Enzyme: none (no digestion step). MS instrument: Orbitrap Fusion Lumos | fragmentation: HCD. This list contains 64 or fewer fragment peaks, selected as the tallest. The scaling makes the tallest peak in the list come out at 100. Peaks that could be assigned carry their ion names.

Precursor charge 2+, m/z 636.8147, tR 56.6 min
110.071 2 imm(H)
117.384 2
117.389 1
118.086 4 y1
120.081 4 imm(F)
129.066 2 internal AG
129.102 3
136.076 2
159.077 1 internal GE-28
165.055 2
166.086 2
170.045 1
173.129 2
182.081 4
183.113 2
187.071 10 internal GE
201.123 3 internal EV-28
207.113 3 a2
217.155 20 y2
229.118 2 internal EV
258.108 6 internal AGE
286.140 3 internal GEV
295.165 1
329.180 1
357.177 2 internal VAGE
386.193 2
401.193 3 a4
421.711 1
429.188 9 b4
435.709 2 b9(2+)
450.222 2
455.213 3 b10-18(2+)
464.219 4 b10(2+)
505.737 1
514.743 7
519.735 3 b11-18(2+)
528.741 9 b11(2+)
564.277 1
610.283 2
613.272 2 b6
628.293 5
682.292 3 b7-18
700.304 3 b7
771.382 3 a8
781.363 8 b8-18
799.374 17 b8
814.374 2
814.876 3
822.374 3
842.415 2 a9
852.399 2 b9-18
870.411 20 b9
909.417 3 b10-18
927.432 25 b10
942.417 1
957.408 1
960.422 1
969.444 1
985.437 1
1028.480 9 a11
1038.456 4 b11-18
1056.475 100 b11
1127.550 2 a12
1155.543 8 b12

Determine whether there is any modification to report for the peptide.
No.

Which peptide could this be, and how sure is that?
SFGHPSSVAGEVV (near certain, 99%)

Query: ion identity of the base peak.
You are looking at b11 at m/z 1056.475, which corresponds to the first 11 residues (SFGHPSSVAGE), charge 1+.

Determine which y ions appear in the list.
y1 and y2.

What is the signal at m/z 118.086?
Ion: y1. m/z: 118.086. Corresponds to the last residue (V), charge 1+.